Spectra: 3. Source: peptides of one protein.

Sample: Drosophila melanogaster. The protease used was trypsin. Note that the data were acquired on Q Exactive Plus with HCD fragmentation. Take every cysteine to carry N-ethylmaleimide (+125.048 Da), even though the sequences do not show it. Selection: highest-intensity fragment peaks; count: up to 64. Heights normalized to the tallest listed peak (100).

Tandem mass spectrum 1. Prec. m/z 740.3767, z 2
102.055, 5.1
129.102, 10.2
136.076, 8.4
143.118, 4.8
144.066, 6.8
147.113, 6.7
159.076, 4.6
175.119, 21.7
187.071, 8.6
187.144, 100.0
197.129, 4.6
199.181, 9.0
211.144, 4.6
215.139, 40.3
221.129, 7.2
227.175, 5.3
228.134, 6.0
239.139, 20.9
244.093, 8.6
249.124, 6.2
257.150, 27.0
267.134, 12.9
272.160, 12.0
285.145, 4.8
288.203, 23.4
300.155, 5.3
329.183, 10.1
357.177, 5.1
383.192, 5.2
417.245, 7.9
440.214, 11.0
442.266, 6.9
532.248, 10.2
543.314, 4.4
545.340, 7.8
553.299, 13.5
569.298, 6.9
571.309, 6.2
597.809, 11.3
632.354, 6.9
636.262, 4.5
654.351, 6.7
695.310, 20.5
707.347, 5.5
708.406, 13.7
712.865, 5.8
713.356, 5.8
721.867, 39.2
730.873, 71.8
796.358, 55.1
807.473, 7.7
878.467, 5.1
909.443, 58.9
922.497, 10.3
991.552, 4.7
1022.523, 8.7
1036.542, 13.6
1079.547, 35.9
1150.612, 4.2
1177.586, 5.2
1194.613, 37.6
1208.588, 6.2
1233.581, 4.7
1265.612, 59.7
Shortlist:
* TIGEGLLTYNNER (prob. 99%)
Fragment matches:
187.144,a2
1265.612,y11
909.443,y7
796.358,y6
215.139,b2
1079.547,y9
175.119,y1
695.310,y5
553.299,b6-H2O
272.160,b3
440.214,b5-H2O
532.248,y4
199.181,LL-CO internal
1022.523,y8
187.071,GE internal
244.093,NE internal
136.076,imm(Y)
1208.588,y10
571.309,b6
227.175,LL internal
300.155,IGE internal
383.192,b4-H2O
102.055,imm(E)
357.177,IGEG internal
197.129,b2-H2O
159.076,GE-CO internal
543.314,a6

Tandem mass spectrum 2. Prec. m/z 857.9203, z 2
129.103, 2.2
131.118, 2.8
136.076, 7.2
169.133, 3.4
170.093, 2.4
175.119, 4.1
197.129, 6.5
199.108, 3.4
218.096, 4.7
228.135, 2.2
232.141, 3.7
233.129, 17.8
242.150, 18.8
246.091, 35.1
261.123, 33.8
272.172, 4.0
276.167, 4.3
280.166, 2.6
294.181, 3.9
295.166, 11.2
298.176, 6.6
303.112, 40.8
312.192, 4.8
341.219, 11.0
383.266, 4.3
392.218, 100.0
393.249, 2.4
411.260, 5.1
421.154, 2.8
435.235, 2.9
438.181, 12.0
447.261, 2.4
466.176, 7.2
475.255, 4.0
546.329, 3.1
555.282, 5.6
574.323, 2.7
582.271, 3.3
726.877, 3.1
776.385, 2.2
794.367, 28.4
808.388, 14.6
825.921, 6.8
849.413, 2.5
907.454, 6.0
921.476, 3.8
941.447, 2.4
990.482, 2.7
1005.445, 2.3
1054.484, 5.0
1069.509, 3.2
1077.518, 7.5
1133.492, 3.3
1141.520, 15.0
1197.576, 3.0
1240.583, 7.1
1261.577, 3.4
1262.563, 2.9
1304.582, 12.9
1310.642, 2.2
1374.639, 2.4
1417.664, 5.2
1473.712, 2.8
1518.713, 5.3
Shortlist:
* VPTLYSM(+15.99)IPYEETR (prob. 99%)
Fragment matches:
794.367,y6
1141.520,y9
808.388,b7
1304.582,y10
1077.518,y9-CH4SO
136.076,imm(Y)
1240.583,y10-CH4SO
825.921,p-CH4SO++
298.176,b3
197.129,b2
907.454,y7
1518.713,y12
1417.664,y11
411.260,b4
1054.484,y8
312.192,PTL internal
383.266,a4
276.167,y2
175.119,y1
475.255,PTLY internal
294.181,PTL-H2O internal
921.476,b8
169.133,a2
546.329,a5
574.323,b5
280.166,b3-H2O
849.413,p-NH3++
393.249,b4-H2O
1310.642,b11

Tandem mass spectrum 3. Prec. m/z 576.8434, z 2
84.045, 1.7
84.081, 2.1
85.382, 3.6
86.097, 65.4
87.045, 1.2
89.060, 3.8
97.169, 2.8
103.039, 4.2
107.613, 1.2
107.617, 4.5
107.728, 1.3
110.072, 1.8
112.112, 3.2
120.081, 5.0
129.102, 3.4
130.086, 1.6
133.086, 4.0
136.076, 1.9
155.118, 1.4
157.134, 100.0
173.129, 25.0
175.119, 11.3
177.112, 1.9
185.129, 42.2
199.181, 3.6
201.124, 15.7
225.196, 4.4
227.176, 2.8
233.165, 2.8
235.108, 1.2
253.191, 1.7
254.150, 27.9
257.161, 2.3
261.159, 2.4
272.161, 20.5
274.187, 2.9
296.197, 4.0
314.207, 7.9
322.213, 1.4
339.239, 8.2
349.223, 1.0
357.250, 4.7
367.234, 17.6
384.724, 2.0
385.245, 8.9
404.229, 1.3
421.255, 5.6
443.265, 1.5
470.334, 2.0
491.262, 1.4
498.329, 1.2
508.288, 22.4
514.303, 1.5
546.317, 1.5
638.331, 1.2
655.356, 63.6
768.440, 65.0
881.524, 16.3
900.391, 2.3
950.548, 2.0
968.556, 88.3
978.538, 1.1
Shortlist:
* AISILFSFVR (prob. 99%)
Fragment matches:
157.134,a2
968.556,y8
86.097,imm(L/I)
768.440,y6
655.356,y5
185.129,b2
254.150,b3-H2O
173.129,IS-CO internal
508.288,y4
272.161,b3
367.234,b4-H2O
881.524,y7
201.124,IS internal
175.119,y1
385.245,b4
314.207,ISI internal
421.255,y3
120.081,imm(F)
357.250,a4
296.197,ISI-H2O internal
199.181,IL-CO internal
274.187,y2
233.165,LF-CO internal
227.176,IL internal
261.159,LF internal
257.161,y2-NH3
384.724,y6++
950.548,y8-H2O
470.334,a5
491.262,y4-NH3
404.229,y3-NH3
498.329,b5
235.108,FS internal
638.331,y5-NH3

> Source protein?
Ectopic P granules protein 5 homolog (Epg5, Q9VE34).